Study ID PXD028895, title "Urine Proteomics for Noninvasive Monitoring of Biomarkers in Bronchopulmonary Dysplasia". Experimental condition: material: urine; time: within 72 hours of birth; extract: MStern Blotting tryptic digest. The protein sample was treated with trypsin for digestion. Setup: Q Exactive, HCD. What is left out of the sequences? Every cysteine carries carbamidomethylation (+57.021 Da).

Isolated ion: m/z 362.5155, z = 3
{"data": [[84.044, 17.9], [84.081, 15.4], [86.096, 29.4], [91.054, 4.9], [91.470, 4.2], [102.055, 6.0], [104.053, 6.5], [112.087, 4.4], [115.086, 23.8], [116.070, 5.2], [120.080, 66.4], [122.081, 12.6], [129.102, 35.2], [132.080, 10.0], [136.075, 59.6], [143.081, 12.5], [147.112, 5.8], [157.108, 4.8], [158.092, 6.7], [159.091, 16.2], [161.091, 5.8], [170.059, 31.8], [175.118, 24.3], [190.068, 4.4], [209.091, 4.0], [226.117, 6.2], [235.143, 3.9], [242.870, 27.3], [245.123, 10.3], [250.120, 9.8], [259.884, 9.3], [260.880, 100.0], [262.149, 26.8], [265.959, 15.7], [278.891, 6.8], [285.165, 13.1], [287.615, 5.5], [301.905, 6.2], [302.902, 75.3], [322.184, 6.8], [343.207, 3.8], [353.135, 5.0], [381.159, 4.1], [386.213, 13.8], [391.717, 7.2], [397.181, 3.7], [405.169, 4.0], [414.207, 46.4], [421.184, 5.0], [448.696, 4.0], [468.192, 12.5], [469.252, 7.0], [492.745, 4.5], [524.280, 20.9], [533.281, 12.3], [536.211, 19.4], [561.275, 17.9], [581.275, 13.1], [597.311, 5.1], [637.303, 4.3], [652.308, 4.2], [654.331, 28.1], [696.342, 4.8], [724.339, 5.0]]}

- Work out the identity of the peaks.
  y1 +R 175.118, y2 +F 322.184, y3 +F 469.252, y4 +Q 597.311, y5 +G 654.331, y6^2 +K 391.717, y8^2 +SD 492.745, y1-18 157.108, y1-17 158.092, y5-17 637.303, a2 161.091, immonium Q-17 84.044, immonium K-17 84.081, immonium R-17 112.087, immonium F 120.080

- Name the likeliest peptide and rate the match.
  TSDKGQFFR, 0.90

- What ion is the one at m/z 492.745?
  The peak at m/z 492.745 is assigned to y8^2, which represents the last 8 residues (SDKGQFFR), charge 2+.

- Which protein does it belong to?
  Cadherin-5 (CDH5, P33151), residues 412 to 420.

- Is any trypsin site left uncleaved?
  1: after K4.

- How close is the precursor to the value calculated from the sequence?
  The calculated value is m/z 362.5173, and the resulting error is -5.0 ppm.